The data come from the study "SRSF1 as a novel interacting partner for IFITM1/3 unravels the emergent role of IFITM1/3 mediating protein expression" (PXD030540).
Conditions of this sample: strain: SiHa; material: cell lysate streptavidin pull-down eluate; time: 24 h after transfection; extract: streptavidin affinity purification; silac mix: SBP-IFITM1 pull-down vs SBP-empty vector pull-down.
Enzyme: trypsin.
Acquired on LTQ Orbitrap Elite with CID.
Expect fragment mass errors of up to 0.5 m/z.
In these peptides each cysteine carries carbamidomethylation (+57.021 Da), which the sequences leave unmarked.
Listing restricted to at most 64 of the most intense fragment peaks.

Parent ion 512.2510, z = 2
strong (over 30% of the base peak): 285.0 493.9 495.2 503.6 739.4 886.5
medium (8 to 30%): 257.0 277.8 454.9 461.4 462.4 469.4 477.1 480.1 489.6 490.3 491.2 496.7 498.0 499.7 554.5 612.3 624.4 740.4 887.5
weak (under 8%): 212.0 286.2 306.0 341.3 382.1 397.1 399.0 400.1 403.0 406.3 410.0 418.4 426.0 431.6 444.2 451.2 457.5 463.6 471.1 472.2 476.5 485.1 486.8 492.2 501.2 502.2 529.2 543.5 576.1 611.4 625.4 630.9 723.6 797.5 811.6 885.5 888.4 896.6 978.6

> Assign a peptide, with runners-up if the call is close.
1. HFDETVNR(+6)	98%

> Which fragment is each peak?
{"495.2": "y4", "624.4": "y5", "739.4": "y6", "886.5": "y7", "285.0": "b2", "529.2": "b4", "382.1": "b3-H2O", "612.3": "b5-H2O", "257.0": "a2", "503.6": "prec-H2O^2", "625.4": "y5+i", "740.4": "y6+i", "887.5": "y7+i"}